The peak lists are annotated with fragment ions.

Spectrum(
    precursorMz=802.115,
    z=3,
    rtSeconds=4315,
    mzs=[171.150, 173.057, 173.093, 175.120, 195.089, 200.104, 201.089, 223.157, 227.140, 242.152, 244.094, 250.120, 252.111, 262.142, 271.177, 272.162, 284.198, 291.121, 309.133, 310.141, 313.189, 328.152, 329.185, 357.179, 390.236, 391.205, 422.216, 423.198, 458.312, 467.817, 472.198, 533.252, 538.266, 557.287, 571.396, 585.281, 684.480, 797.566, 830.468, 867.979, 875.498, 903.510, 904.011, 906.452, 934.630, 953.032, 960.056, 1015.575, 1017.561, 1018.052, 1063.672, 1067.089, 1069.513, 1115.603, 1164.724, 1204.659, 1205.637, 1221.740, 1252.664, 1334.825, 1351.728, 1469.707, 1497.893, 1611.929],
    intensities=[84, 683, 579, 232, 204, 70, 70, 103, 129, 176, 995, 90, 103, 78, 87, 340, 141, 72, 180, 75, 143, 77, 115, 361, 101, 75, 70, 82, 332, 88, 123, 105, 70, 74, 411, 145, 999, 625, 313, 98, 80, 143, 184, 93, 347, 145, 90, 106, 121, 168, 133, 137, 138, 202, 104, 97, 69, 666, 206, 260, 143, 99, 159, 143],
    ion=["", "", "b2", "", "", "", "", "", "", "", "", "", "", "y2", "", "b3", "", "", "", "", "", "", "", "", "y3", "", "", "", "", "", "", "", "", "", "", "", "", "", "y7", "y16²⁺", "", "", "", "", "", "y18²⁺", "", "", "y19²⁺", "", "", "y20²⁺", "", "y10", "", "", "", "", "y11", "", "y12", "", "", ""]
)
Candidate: TAVVEGLAQAIVHGEVPETLKDK
P(correct): 0.99
Modified residues: none | Formula: C106H178N28O35 | Matched intensity: 19% | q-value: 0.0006 | From protein: ATP-dependent Clp protease ATP-binding subunit ClpC1 (clpC1, A0R574) | Location: 223-245 | Species: Mycolicibacterium smegmatis | Observed mass: 2403.323 Da

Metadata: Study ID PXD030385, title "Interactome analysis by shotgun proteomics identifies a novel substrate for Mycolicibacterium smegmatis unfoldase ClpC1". Sample species: Mycolicibacterium smegmatis MC2 155. Experimental condition: strain: MC2155; treatment: anti-FLAG co-immunoprecipitation. The protein sample was treated with trypsin for digestion. The instrument was Q Exactive.